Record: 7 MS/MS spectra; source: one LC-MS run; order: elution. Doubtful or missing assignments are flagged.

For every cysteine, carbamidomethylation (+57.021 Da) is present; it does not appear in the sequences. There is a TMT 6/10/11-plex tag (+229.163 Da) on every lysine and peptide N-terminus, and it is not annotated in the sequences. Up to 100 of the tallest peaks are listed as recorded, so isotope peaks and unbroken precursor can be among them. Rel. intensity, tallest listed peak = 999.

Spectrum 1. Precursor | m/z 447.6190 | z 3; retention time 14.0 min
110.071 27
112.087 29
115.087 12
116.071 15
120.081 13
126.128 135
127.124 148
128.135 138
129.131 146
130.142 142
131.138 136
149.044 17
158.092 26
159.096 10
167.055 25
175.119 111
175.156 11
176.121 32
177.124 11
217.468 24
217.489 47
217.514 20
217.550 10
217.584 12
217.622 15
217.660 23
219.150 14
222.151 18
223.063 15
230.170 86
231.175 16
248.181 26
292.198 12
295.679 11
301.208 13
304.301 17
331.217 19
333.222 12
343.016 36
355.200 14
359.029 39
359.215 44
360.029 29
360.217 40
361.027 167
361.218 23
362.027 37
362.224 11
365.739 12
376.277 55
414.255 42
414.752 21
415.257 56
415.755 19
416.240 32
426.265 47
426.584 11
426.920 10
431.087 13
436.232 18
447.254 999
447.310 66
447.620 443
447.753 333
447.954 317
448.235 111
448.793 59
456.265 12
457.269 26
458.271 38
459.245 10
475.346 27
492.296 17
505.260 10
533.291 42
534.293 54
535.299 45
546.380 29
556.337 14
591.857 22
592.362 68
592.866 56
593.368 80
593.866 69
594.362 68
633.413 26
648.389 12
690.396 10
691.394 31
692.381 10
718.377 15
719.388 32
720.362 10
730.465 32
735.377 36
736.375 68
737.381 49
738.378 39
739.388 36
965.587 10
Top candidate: GRPAPSAVK (99%)
Calculated monoisotopic mass: 1339.8342 Da
Peak labels:
447.62 p^3
447.95 p^3 iso1
127.12 reporter
129.13 reporter
130.14 reporter
128.14 reporter
131.14 reporter
126.13 reporter
230.17 whole tag
593.37 b4-H2O
376.28 y1
426.27 b2-NH3
730.47 y5
546.38 y3
112.09 imm(R-NH3)
475.35 y2
633.41 y4
222.15 b2^2
231.18 whole tag iso1
365.74 y5^2
965.59 b8

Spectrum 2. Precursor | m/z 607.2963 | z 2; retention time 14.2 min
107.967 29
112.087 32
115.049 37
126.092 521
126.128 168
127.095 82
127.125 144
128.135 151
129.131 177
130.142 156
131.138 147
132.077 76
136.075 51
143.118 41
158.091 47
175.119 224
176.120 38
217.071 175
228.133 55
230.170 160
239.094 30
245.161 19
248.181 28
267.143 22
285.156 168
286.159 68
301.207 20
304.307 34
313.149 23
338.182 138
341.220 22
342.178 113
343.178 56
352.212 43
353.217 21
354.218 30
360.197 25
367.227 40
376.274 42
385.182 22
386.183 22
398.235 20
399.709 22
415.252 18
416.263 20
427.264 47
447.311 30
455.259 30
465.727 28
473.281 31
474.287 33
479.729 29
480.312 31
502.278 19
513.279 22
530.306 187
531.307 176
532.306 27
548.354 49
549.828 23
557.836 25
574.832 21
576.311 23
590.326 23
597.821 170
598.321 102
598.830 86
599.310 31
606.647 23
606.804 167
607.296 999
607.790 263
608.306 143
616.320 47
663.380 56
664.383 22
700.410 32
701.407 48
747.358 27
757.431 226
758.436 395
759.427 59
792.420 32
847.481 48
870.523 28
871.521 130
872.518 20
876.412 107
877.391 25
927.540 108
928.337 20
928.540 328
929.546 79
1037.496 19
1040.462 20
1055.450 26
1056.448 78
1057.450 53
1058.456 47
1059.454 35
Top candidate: NASNMEYR (98%)
Calculated monoisotopic mass: 1212.5760 Da
Peak labels:
607.30 p^2
175.12 y1
129.13 reporter
126.13 reporter
230.17 whole tag
130.14 reporter
128.14 reporter
131.14 reporter
127.13 reporter
338.18 y2
876.41 b6
136.08 imm(Y)
158.09 y1-NH3
616.32 b4
176.12 y1 iso1
474.29 a3
112.09 imm(R-NH3)
599.31 b4-NH3
747.36 b5
502.28 b3
415.25 b2

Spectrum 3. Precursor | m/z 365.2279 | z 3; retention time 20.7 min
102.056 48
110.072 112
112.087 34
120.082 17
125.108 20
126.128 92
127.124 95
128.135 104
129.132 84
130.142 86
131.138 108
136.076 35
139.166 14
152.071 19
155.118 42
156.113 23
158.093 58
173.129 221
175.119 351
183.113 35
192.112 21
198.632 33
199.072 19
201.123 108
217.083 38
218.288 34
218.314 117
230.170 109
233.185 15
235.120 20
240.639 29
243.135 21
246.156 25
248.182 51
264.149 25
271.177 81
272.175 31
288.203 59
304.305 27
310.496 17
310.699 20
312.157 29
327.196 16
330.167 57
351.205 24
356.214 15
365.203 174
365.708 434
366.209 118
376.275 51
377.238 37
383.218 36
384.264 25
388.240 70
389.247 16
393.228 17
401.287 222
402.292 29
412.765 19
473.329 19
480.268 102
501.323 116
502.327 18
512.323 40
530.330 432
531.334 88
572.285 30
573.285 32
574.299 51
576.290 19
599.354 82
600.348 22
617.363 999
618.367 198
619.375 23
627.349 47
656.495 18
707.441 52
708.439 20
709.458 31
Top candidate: SALIPHAR (85%); YSIGRLR (10%)
Calculated monoisotopic mass: 1092.6607 Da
Peak labels (best match):
175.12 y1
365.20 y3-H2O
501.32 b3
110.07 imm(H)
230.17 whole tag
131.14 reporter
128.14 reporter
480.27 y4
127.12 reporter
126.13 reporter
130.14 reporter
129.13 reporter
388.24 b2
158.09 y1-NH3
383.22 y3
112.09 imm(R-NH3)
240.64 y4^2
246.16 y2
192.11 y3^2
473.33 a3
502.33 b3 iso1
389.25 b2 iso1

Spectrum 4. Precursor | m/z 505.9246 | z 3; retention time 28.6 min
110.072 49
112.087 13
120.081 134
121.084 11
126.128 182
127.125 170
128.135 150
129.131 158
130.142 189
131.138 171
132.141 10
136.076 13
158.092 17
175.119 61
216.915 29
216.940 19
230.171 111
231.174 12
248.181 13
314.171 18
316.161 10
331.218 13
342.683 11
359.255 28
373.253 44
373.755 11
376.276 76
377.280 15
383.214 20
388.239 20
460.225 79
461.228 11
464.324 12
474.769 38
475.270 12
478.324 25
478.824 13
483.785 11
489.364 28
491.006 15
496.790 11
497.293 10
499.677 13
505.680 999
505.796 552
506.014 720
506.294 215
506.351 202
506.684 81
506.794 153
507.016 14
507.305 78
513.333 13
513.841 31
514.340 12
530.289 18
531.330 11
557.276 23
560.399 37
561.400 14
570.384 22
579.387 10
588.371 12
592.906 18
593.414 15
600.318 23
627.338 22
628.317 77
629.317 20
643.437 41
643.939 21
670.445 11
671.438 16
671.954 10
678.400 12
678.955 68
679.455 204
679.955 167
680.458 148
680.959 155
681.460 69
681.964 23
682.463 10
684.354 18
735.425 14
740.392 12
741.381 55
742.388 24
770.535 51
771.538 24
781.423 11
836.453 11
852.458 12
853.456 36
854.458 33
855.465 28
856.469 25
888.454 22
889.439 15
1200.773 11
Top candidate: DDPAFGGPFHAR (99%)
Calculated monoisotopic mass: 1514.7469 Da
Peak labels:
130.14 reporter
126.13 reporter
131.14 reporter
127.13 reporter
129.13 reporter
128.14 reporter
120.08 imm(F)
230.17 whole tag
460.23 b2
628.32 b4
175.12 y1
741.38 y7
110.07 imm(H)
742.39 y7 iso1
557.28 b3
600.32 a4
888.45 y8
627.34 y5
629.32 b4 iso1
383.21 y3
684.35 y6
530.29 y4
314.17 y5^2
158.09 y1-NH3
889.44 b7
112.09 imm(R-NH3)
231.17 whole tag iso1
461.23 b2 iso1
121.08 imm(F) iso1
342.68 y6^2
132.14 reporter iso1

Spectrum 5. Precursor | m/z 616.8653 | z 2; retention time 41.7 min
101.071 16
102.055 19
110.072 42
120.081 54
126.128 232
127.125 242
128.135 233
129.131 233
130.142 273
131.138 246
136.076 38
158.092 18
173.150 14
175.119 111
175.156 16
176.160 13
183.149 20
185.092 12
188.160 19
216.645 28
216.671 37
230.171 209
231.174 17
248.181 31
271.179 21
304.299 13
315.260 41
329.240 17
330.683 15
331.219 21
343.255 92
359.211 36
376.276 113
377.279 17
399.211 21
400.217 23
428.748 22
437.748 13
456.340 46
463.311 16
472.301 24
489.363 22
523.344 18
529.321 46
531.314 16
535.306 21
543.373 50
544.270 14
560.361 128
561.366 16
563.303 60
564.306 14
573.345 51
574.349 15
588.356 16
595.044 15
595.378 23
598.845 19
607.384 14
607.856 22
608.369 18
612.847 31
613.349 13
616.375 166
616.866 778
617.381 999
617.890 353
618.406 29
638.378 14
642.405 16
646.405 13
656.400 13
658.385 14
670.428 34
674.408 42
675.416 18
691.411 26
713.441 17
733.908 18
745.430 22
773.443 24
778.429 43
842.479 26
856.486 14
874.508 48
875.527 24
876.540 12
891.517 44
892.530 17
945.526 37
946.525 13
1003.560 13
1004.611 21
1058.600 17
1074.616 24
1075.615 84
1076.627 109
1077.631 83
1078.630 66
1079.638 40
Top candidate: EGFPITALR (50%); EGFPITAIR (50%)
Peak labels (best match):
616.87 p^2
130.14 reporter
131.14 reporter
127.13 reporter
129.13 reporter
128.14 reporter
126.13 reporter
230.17 whole tag
175.12 y1
563.30 b3
120.08 imm(F)
874.51 y8
945.53 b7
359.21 b1
670.43 y6
773.44 b5
428.75 y8-H2O^2
607.86 p-H2O^2
331.22 a1
271.18 y2-NH3
535.31 a3
102.06 imm(E)
158.09 y1-NH3
231.17 whole tag iso1
1058.60 b8
564.31 b3 iso1
856.49 b6-H2O
946.53 b7 iso1
Another precursor seems to contribute: LLSMPSK, charge 2, m/z 617.39; its peaks: y1 376.28, b2 456.34, y2 463.31, b3 543.37, y3 560.36, b4 674.41, y5 778.43, y6 891.52

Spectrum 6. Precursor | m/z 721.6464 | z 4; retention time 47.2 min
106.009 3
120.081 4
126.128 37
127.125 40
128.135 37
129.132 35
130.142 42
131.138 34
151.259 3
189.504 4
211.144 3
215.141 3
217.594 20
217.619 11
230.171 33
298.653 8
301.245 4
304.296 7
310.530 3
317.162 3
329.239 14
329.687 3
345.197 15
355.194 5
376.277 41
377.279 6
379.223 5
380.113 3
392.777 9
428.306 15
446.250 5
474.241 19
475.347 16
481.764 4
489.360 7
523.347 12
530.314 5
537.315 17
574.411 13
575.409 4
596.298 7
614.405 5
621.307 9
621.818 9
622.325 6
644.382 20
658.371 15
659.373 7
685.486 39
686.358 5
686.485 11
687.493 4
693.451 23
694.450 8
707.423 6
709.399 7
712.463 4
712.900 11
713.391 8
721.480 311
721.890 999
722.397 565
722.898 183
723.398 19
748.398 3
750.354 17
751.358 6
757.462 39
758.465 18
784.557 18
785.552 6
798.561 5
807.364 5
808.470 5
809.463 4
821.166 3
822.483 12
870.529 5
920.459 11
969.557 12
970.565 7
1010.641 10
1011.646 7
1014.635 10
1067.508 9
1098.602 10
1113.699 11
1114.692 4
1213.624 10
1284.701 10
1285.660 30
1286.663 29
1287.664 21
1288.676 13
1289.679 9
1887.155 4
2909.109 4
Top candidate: GGSVQVLEDQELTCQPEPLVVK (90%)
Calculated monoisotopic mass: 2882.5465 Da
Peak labels:
130.14 reporter
376.28 y1
127.13 reporter
126.13 reporter
128.14 reporter
129.13 reporter
131.14 reporter
230.17 whole tag
784.56 y5
475.35 y2
658.37 b5
574.41 y3
1010.64 y7
392.78 y5^2
659.37 b5 iso1
1011.65 y7 iso1
377.28 y1 iso1
870.53 b7
530.31 b4
575.41 y3 iso1
Another precursor seems to contribute: DNHLLGTFDLTGIPPAPR, charge 3, m/z 721.73; its peaks: y5 537.32, b3 596.30, y7 707.42, y8 808.47, y12 1284.70

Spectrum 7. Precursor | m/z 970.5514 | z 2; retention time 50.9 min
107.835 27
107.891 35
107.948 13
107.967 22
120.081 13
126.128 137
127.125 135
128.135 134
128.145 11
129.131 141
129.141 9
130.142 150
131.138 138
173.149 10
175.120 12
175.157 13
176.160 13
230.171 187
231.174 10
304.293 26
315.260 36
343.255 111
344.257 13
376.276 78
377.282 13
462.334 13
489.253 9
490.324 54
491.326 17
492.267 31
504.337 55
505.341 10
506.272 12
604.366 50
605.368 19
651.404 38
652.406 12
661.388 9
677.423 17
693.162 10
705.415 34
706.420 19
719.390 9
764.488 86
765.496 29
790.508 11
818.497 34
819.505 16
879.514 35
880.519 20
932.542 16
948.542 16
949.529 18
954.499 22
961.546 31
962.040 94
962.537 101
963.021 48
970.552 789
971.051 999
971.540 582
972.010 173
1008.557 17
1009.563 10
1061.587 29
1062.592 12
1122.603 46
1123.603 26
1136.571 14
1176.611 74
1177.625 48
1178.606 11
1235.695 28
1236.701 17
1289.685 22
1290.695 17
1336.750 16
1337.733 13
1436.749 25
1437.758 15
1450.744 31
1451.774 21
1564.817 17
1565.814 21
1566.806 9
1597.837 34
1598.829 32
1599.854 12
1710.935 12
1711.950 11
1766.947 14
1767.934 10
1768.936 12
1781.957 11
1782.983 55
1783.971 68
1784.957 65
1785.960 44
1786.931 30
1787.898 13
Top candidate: LFNTLNEDLFQK (99%)
Calculated monoisotopic mass: 1939.0821 Da
Peak labels:
971.05 p^2 iso1
970.55 p^2
230.17 whole tag
130.14 reporter
129.13 reporter
131.14 reporter
126.13 reporter
127.13 reporter
128.14 reporter
343.26 b1
962.54 p-NH3^2 iso1
962.04 p-NH3^2
764.49 y4
376.28 y1
1176.61 b8
504.34 y2
490.32 b2
604.37 b3
1122.60 y7
651.40 y3
315.26 a1
879.51 y5
818.50 b5
705.42 b4
1597.84 y11
1598.83 y11 iso1
961.55 p-H2O^2
765.50 y4 iso1
1061.59 b7
1235.70 y8
1123.60 y7 iso1
1289.69 b9
1565.81 b11 iso1
880.52 y5 iso1
605.37 b3 iso1
706.42 b4 iso1
491.33 b2 iso1
1564.82 b11
1008.56 y6
677.42 a4
1290.70 b9 iso1
1236.70 y8 iso1
819.51 b5 iso1
932.54 b6
344.26 b1 iso1
120.08 imm(F)
377.28 y1 iso1
652.41 y3 iso1
1062.59 b7 iso1
790.51 a5
1009.56 y6 iso1
505.34 y2 iso1
231.17 whole tag iso1
129.14 reporter
1566.81 b11 iso2

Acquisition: The specimen is from Rattus norvegicus. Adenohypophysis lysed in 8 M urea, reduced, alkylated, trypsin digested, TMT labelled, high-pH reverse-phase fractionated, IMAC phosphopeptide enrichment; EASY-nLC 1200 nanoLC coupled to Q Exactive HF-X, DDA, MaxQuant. Sample details: material: adenohypophysis; multiplexed conditions: negative control and GnRH (gonadorelin) treated. Proteins were proteolysed with trypsin. Acquired with HCD fragmentation.